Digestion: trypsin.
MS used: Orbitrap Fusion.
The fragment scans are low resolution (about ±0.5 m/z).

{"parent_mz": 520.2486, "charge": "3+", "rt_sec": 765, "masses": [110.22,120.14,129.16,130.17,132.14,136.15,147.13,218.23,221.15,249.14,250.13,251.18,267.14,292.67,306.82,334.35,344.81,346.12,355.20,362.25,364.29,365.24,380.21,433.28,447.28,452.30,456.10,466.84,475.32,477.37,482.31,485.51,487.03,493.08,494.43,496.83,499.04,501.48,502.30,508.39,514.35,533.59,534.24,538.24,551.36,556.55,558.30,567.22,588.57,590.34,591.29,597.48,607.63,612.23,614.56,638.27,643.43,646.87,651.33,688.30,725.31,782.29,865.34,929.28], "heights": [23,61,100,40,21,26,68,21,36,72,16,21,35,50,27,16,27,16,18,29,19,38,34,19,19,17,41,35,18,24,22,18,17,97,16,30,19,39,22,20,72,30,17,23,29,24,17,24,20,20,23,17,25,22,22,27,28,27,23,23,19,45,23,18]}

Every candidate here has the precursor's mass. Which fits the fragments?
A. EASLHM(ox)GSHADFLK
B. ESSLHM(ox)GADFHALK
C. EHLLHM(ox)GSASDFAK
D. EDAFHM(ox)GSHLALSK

Result: C, EHLLHM(ox)GSASDFAK. Totals of matched b and y ions: 4 for A, 4 for B, 16 for C and 3 for D.

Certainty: 0.99
Fragment annotation: 120.14: immonium F | 129.16: y_1-H2O+ | 147.13: y_1+ | 218.23: y_2+ | 249.14: b_2-H2O+ | 267.14: b_2+ | 365.24: y_3+ | 380.21: b_3+ | 452.30: b_8-H2O++ | 475.32: b_4-H2O+ | 496.83: b_9++ | 514.35: p-H2O+++ | 533.59: y_10++ | 567.22: y_5+ | 590.34: y_11++ | 638.27: y_6+ | 646.87: y_12++ | 725.31: y_7+ | 782.29: y_8+